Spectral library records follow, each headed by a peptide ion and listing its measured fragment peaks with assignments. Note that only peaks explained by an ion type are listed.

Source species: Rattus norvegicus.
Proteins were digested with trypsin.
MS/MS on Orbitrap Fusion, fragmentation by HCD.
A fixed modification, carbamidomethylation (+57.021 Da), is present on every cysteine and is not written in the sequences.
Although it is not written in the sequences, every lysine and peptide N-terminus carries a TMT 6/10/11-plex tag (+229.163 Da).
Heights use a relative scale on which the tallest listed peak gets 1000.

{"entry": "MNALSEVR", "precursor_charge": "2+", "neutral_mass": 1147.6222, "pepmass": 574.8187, "mz": [158.092,175.119,183.113,186.087,201.123,217.082,230.170,257.161,274.187,299.171,333.216,361.211,447.259,475.254,490.262,518.297,546.292,565.814,566.306,603.347,631.381,659.376,674.383,718.412,728.397,746.408,771.400,788.426,847.455,857.440,875.450], "intensity": [241,774,57,52,63,93,963,223,1000,61,165,202,57,354,84,227,689,84,76,65,118,459,108,74,238,454,76,283,222,144,546], "ion": ["y1-NH3","y1","int LS-H2O","int NA","int LS","int SE","intact tag","y2-NH3","y2","int NAL","a1","b1","a2","b2","y4","a3","b3","prec-H2O 2+","prec-NH3 2+","y5","a4","b4","y6","a5","b5-H2O","b5","y7-NH3","y7","a6","b6-H2O","b6"]}
P(correct): 99%

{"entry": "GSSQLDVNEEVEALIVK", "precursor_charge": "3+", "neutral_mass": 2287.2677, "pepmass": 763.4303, "mz": [230.170,355.125,373.136,376.276,475.344,588.429,589.315,701.513,702.399,772.550,817.426,901.592,916.494,1030.535,1159.578,1288.619], "intensity": [499,88,140,859,947,458,391,199,266,147,1000,133,557,118,119,168], "ion": ["intact tag","int NEE-H2O","int NEE","y1","y2","y3","b4","y4","b5","y5","b6","y6","b7","b8","b9","b10"]}
P(correct): 99%

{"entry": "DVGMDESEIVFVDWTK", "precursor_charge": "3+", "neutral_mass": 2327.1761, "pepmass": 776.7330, "mz": [120.081,159.091,185.165,199.071,213.160,217.082,219.149,230.170,245.077,247.074,247.144,323.692,345.197,362.171,376.276,416.271,444.266,459.315,477.324,501.287,604.333,632.328,645.392,663.403,747.355,760.420,778.430,848.402,876.398,877.499,935.434,945.419,963.430,1024.567,1064.477,1074.462,1092.472,1123.635,1177.561,1205.556,1304.624], "intensity": [246,112,25,115,19,63,176,263,65,17,54,23,135,51,458,27,99,17,496,193,48,287,27,385,444,32,373,42,331,132,27,250,210,142,163,129,1000,29,32,206,56], "ion": ["imm. F","imm. W","int IV-CO","int ES-H2O","int IV","int ES","int VF-CO","intact tag","int DE","int MD","int VF","y3-NH3 2+","b1","int FVD","y1","a2","b2","y2-H2O","y2","b3","a4","b4","y3-H2O","y3","b5","y4-H2O","y4","a6","b6","y5","a7","b7-H2O","b7","y6","a8","b8-H2O","b8","y7","a9","b9","b10"]}
P(correct): 99%

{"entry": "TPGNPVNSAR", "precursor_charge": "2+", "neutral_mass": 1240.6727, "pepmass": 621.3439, "mz": [155.081,158.092,169.133,175.119,197.128,229.129,230.170,246.156,269.124,303.223,311.171,316.162,331.218,333.188,366.178,398.203,430.205,447.231,465.246,469.240,485.292,571.341,579.289,599.334,612.338,626.326,643.352,696.388,740.368,757.395,767.462,795.456,814.416,893.458,894.442,909.499,911.468], "intensity": [30,73,67,237,28,43,618,51,174,389,111,30,426,50,68,35,101,63,77,33,80,86,49,748,60,100,254,39,64,49,47,61,120,32,130,44,1000], "ion": ["int PG","y1-NH3","int PV-CO","y1","int PV","y2-NH3","intact tag","y2","int PGN","a1","int NPV","y3-NH3","b1","y3","int PGNP","int PVNS","y4-NH3","y4","int PGNPV","int PVNSA","b3","a4","int PGNPVN","b4","prec-H2O 2+","y6-NH3","y6","b5","y7-NH3","y7","a6","b6","y8","y9-H2O","y9-NH3","b7","y9"]}
P(correct): 99%

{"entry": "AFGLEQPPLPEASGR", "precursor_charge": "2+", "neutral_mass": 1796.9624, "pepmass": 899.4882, "mz": [120.081,158.092,175.119,195.113,199.108,215.114,227.102,230.170,273.212,298.140,301.207,302.146,308.197,319.173,373.183,385.172,390.210,420.281,448.276,505.298,534.292,590.387,599.279,616.305,618.382,719.430,747.424,749.386,749.889,826.441,847.487,875.482,906.467,923.494,1034.528,1051.554,1180.597,1350.699,1497.769], "intensity": [76,107,159,40,102,52,183,1000,244,144,492,44,118,60,47,57,197,108,197,452,79,192,113,223,312,147,431,73,83,104,113,325,142,390,91,76,50,85,52], "ion": ["imm. F","y1-NH3","y1","int PP","int PE-CO","y2-NH3","int PE","intact tag","a1","int PEA","b1","y3-NH3","int PPL","y3","y4-NH3","int PEAS","y4","a2","b2","b3","int PPLPE","a4","y6-NH3","y6","b4","a5","b5","y14 2+","y14 2+ isotope","y8","a6","b6","y9-NH3","y9","y10-NH3","y10","y11","y13","y14"]}
P(correct): 99%